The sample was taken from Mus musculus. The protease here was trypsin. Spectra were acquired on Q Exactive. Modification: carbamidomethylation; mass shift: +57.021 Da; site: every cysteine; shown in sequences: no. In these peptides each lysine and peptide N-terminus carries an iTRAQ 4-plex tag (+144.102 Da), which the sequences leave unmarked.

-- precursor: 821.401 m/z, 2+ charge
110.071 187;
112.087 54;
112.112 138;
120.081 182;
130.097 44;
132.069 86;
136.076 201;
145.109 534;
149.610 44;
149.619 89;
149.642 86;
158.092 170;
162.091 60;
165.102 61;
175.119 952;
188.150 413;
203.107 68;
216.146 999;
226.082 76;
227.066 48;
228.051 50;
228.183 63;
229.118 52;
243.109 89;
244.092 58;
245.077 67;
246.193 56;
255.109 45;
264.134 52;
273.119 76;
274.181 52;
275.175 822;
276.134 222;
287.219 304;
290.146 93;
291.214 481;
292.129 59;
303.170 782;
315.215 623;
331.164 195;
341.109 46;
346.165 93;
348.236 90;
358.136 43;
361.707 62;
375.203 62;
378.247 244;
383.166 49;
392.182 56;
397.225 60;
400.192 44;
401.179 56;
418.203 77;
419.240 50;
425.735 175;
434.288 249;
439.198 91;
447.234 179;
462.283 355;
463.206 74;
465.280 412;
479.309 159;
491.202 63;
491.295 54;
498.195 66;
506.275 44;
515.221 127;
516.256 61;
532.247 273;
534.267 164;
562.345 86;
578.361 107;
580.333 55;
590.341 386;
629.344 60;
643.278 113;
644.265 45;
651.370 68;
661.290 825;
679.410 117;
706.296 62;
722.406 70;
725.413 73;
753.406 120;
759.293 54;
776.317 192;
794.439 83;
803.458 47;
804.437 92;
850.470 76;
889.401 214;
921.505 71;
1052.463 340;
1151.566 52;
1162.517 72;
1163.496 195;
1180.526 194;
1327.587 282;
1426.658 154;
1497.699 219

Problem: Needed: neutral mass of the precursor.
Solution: Using (m/z − 1.00728) × 2, the mass is 1640.787 Da.

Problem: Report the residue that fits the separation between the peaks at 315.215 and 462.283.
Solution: The two peaks differ by 147.068; this matches phenylalanine (F), residue mass 147.068.

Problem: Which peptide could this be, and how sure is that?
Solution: AVFQYIDENQDR, probability 0.99

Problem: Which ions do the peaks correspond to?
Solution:
112.087,imm. R-NH3
120.081,imm. F
136.076,imm. Y
145.109,tag ion
158.092,y1-NH3
175.119,y1
188.150,a1
216.146,b1
226.082,int(EN-H2O)
227.066,int(DE-H2O)
229.118,int(ID)
243.109,int(NQ)
244.092,int(EN)
245.077,int(DE)
264.134,int(QY-CO)
273.119,y2-NH3
276.134,int(FQ)
287.219,a2
290.146,y2
292.129,int(QY)
315.215,b2
358.136,int(NQD)
375.203,int(VFQ)
392.182,int(YID)
400.192,y3-H2O
401.179,y3-NH3
418.203,y3
434.288,a3
439.198,int(FQY)
462.283,b3
515.221,y4-NH3
532.247,y4
562.345,a4
590.341,b4
643.278,y5-H2O
644.265,y5-NH3
661.290,y5
725.413,a5
753.406,b5
759.293,y6-NH3
776.317,y6
889.401,y7
1052.463,y8
1162.517,y9-H2O
1163.496,y9-NH3
1180.526,y9
1327.587,y10
1426.658,y11

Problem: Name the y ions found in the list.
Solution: y1, y2, y3, y4, y5, y6, y7, y8, y9, y10 and y11.

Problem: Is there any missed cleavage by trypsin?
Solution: No, none.

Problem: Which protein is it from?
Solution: Cytosolic non-specific dipeptidase (Cndp2, Q9D1A2), residues 6 to 17.